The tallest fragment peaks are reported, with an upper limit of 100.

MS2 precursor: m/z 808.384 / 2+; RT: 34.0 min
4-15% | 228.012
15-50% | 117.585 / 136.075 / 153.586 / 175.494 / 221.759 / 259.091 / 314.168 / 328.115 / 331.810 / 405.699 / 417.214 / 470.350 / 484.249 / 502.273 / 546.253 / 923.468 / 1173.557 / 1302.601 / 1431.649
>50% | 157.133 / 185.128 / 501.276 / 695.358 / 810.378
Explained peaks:
501.276,y4
695.358,y6
810.378,y7
405.699,y7++
923.468,y8
1173.557,y10
1302.601,y11
1431.649,y12
185.128,b2
314.168,b3
484.249,y4-NH3
157.133,a2
259.091,int. EE
136.075,Imm-Y
Proposed peptides:
* ALEESYLN(+0.98)GHPTQR (confidence 0.99)
Elemental formula: C69H106N20O25 | Theoretical neutral mass: 1614.7638 Da | From protein: Cysteine desulfurase IscS (iscS, A0A0K2GIC1) | Location: 284-297 | Organism: Nitrospira moscoviensis | Observed mass: 1614.753 Da | Residues whose order the peaks leave open: A1-L2, S5-Y6, G9-H10, P11-R14

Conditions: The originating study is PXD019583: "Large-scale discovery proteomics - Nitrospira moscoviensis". Sample source (organism): Nitrospira moscoviensis. Protease used: trypsin. Acquisition was done on Q Exactive.